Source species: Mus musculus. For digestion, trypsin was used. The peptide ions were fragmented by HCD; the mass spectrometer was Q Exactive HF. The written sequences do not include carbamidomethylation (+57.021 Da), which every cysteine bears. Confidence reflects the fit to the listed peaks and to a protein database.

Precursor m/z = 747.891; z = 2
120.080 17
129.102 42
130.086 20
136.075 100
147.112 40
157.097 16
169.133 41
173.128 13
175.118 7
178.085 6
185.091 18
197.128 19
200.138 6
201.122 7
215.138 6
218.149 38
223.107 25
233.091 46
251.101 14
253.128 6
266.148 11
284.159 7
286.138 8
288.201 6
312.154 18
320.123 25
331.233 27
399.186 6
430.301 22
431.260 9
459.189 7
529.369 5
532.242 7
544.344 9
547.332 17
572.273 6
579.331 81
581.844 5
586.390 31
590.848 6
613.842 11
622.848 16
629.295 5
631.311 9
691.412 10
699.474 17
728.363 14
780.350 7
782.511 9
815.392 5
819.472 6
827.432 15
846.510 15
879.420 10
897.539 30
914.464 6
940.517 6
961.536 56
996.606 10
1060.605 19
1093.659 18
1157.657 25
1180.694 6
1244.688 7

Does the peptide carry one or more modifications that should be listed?
Yes. Modification(s): oxidation on M7.

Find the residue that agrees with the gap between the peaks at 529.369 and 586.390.
Subtraction gives 57.021, which matches the residue mass of glycine (G) (57.021).

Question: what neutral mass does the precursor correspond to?
The calculation (m/z − 1.00728) × 2 returns 1493.767 Da.

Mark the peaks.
[(147.112, "y1 +K"), (218.149, "y2 +A"), (331.233, "y3 +L"), (430.301, "y4 +V"), (529.369, "y5 +V"), (586.390, "y6 +G"), (699.474, "y7 +L"), (846.510, "y8 +M[Oxidation]"), (961.536, "y9 +D"), (1060.605, "y10 +V"), (1157.657, "y11 +P"), (579.331, "y11++"), (1244.688, "y12 +S"), (622.848, "y12++"), (251.101, "b2 +YS"), (129.102, "y1-H2O"), (130.086, "y1-NH3"), (200.138, "y2-H2O"), (201.122, "y2-NH3"), (782.511, "y8-CH4SO"), (897.539, "y9-CH4SO"), (996.606, "y10-CH4SO"), (1093.659, "y11-CH4SO"), (547.332, "y11-CH4SO++"), (1180.694, "y12-CH4SO"), (590.848, "y12-CH4SO++"), (613.842, "y12-H2O++"), (233.091, "b2-H2O"), (320.123, "b3-H2O"), (223.107, "a2"), (157.097, "GV internal"), (169.133, "PV-CO internal"), (185.091, "SP internal"), (197.128, "PV internal"), (266.148, "SPV-H2O internal"), (284.159, "SPV internal"), (312.154, "PVD internal"), (399.186, "SPVD internal"), (459.189, "PVDM[Oxidation] internal"), (572.273, "PVDM[Oxidation]L internal"), (629.295, "PVDM[Oxidation]LG internal"), (136.075, "immonium Y")]

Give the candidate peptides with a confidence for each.
YSSPVDM[Oxidation]LGVVLAK
Confidence: 99%

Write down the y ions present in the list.
y1, y2, y3, y4, y5, y6, y7, y8, y9, y10, y11 and y12.

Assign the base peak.
m/z 136.075 corresponds to immonium Y, i.e. the immonium ion of tyrosine.

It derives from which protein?
Nebulin (Neb, A0A571BF58), residues 2595 to 2608.

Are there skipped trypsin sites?
It has none.